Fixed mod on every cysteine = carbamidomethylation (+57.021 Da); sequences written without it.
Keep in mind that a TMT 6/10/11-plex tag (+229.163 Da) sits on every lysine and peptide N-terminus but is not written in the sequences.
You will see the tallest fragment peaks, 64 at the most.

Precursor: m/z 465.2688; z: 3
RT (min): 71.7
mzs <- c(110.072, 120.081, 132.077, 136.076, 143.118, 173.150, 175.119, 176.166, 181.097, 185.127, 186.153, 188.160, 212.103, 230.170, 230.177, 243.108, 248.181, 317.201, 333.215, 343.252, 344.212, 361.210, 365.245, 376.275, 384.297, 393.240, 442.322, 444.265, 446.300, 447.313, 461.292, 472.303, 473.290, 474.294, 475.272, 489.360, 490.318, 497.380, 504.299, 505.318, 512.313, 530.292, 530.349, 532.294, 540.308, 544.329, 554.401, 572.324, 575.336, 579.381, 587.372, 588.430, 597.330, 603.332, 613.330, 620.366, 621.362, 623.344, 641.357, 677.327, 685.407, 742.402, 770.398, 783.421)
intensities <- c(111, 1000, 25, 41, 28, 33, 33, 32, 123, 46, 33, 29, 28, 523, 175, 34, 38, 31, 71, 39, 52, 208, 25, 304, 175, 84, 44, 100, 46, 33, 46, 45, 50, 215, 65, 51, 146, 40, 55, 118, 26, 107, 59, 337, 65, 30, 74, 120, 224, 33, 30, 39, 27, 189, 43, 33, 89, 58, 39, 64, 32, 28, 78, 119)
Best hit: MIFEGPNK
ID confidence: 0.99
PTMs: only the fixed ones
Elemental formula: C58[13C]8H106N12[15N]2O16S
Calculated monoisotopic mass: 1392.7841 Da
Precursor mass error: +0.3 ppm
Share of listed intensity explained: 42%
Bond coverage: 6 of 7
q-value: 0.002
Protein match: Pre-mRNA cleavage complex 2 protein Pcf11 (PCF11, O94913)
Protein positions: 768-775
Precursor neutral mass: 1392.785 Da
Residues whose order the peaks leave open: E4-G5
Identified fragments:
120.081  immonium F
230.170  intact tag
376.275  y1
474.294  b2
361.210  b1
490.318  y2
621.362  b3
333.215  a1
473.290  y2-17
446.300  a2
587.372  y3

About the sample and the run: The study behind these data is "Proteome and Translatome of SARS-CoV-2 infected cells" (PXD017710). Source organism: Homo sapiens. Experimental condition: run type: fraction series; material: cells; fraction: 6. The protease used was trypsin. Setup: Q Exactive HF, HCD.